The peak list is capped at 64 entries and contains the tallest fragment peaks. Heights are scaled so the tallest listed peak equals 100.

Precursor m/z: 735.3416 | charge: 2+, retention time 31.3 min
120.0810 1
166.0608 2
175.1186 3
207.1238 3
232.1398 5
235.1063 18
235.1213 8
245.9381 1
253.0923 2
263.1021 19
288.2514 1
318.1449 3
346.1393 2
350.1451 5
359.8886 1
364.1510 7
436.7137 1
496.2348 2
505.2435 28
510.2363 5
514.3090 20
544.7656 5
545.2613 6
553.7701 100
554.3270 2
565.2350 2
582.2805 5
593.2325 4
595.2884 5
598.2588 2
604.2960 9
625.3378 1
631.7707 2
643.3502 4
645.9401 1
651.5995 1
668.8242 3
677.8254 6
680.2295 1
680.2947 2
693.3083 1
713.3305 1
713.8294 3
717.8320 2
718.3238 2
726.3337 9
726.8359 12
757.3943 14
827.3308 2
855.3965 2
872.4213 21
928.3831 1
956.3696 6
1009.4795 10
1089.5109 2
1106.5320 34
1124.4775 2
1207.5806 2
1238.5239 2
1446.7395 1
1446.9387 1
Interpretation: DFTPHDNEPGKGR
Reliability: 0.99
Not ruled out: none
PTMs: none; Explained intensity: 87%; Bonds covered: 10 of 12; Precursor neutral mass: 1468.669 Da
Assigned peaks:
| m/z | ion |
|---|---|
| 120.0810 | imm F |
| 175.1186 | y_1 |
| 232.1398 | y_2 |
| 235.1063 | a_2 |
| 253.0923 | int HD |
| 263.1021 | b_2 |
| 346.1393 | b_3-H2O |
| 350.1451 | int PHD |
| 364.1510 | b_3 |
| 436.7137 | y_8 2+ |
| 496.2348 | y_9-H2O 2+ |
| 505.2435 | y_9 2+ |
| 514.3090 | y_5 |
| 544.7656 | y_10-H2O 2+ |
| 545.2613 | y_10-NH3 2+ |
| 553.7701 | y_10 2+ |
| 593.2325 | int PHDNE |
| 595.2884 | y_11-H2O 2+ |
| 598.2588 | b_5 |
| 604.2960 | y_11 2+ |
| 625.3378 | y_6-H2O |
| 643.3502 | y_6 |
| 668.8242 | y_12-H2O 2+ |
| 677.8254 | y_12 2+ |
| 726.3337 | precursor-H2O 2+ |
| 726.8359 | precursor-H2O 2+ M+1 |
| 757.3943 | y_7 |
| 827.3308 | b_7 |
| 855.3965 | y_8-NH3 |
| 872.4213 | y_8 |
| 928.3831 | a_8 |
| 956.3696 | b_8 |
| 1009.4795 | y_9 |
| 1089.5109 | y_10-NH3 |
| 1106.5320 | y_10 |
| 1207.5806 | y_11 |

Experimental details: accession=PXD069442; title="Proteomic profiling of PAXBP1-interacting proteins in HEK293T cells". Taxon: Homo sapiens. The protein sample was treated with trypsin for digestion. Instrument used: Orbitrap Fusion. Fragmentation used: HCD.